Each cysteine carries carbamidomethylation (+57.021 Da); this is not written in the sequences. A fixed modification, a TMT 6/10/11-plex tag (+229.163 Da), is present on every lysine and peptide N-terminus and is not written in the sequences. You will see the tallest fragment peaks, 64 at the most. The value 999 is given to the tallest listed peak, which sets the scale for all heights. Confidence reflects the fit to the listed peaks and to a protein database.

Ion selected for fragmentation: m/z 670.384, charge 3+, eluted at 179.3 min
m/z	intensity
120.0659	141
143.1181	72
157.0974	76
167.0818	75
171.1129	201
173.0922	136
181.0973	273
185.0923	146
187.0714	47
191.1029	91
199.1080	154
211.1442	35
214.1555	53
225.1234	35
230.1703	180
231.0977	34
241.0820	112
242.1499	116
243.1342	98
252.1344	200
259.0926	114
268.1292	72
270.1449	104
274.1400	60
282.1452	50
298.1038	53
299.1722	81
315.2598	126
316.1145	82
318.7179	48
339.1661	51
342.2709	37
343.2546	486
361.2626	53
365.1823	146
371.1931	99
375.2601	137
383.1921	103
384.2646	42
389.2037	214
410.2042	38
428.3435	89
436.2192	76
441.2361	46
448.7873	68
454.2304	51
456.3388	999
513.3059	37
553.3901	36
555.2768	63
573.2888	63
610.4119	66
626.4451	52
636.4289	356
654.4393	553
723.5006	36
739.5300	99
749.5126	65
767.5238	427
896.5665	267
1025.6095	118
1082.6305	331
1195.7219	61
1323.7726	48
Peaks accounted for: y1 (120.0659) | y2 (191.1029) | y4 (389.2037) | y6 (573.2888) | b1 (343.2546) | b2 (456.3388) | b3 (553.3901) | b4 (654.4393) | b5 (767.5238) | b6 (896.5665) | b7 (1025.6095) | b8 (1082.6305) | b9 (1195.7219) | b10 (1323.7726) | y2-H2O (173.0922) | y3-H2O (274.1400) | y4-H2O (371.1931) | y6-H2O (555.2768) | b4-H2O (636.4289) | b5-H2O (749.5126) | a1 (315.2598) | a2 (428.3435) | a4 (626.4451) | a5 (739.5300) | internal GL-CO (143.1181) | internal PS-CO (157.0974) | internal PS-H2O (167.0818) | internal GL (171.1129) | internal PT-H2O (181.0973) | internal PS (185.0923) | internal EG (187.0714) | internal PT (199.1080) | internal IP (211.1442) | internal LQ-CO (214.1555) | internal LE-H2O (225.1234) | internal EE-CO (231.0977) | internal EE-H2O (241.0820) | internal LQ (242.1499) | internal LE (243.1342) | internal PTA-H2O (252.1344) | internal EE (259.0926) | internal PTA (270.1449) | internal PSP (282.1452) | internal EEG-H2O (298.1038) | internal GLQ (299.1722) | internal EEG (316.1145) | internal PSPT (383.1921) | internal PTLE (441.2361) | internal PSPTA (454.2304) | cleaved tag (230.1703)
Interpretation: IIPTLEEGLQLPSPTAT 99%
Modifications: only the fixed ones
Elemental formula: C88[13C]4H154N19[15N]O29
Calculated mass: 2008.1295 Da
Source protein: Heterogeneous nuclear ribonucleoprotein K (HNRNPK, P61978)
Position in protein: 104-120
Protein's organism: Homo sapiens
Termini: one end was not made by the enzyme

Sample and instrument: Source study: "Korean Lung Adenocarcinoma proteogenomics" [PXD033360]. The analysed material came from Homo sapiens. Conditions of this sample: material: lung tissue; clinical group: never-smoker lung adenocarcinoma without EGFR or ALK alteration; extract: tryptic peptides, high-pH reversed-phase fraction, global proteome; fraction: 3. The proteins were cleaved with trypsin. Precursors were fragmented using HCD; instrument: Q Exactive.